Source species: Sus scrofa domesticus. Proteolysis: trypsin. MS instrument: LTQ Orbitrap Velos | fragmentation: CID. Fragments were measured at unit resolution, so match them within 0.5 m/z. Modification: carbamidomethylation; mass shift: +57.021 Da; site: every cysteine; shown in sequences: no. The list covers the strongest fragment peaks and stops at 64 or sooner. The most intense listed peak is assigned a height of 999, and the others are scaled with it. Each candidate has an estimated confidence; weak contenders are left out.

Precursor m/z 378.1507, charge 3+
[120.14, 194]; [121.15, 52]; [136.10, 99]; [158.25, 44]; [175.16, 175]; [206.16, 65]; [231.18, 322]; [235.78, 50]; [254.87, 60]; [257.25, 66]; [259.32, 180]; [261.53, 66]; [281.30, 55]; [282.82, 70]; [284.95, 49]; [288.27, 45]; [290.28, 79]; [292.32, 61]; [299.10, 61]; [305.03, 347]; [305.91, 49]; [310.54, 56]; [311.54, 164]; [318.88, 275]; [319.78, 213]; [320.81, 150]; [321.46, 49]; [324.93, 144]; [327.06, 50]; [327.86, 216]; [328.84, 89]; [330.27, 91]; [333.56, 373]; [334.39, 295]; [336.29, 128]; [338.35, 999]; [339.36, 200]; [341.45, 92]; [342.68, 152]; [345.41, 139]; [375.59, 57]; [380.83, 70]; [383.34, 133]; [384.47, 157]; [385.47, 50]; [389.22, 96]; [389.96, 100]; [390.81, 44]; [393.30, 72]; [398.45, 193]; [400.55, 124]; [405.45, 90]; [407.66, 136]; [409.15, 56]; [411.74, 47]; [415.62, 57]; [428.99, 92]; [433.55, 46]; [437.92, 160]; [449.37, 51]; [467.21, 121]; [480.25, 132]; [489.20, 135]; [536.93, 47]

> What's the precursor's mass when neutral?
Using (m/z − 1.00728) × 3, the mass is 1131.430 Da.

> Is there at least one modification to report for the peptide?
Affirmative: oxidation on M1 and oxidation on M5.

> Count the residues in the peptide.
It contains 10 residues.

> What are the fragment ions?
y(1): 175.16
y(6)++: 333.56
b(4): 467.21
b(6)++: 336.29
Imm-F: 120.14

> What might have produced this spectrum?
  M[Oxidation]DGFM[Oxidation]GEGTR (prob. 85%)

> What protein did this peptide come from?
Unconventional myosin-X (MYO10, A0A8D1Z8D5), residues 1 to 10.

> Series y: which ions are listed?
y1 and y6.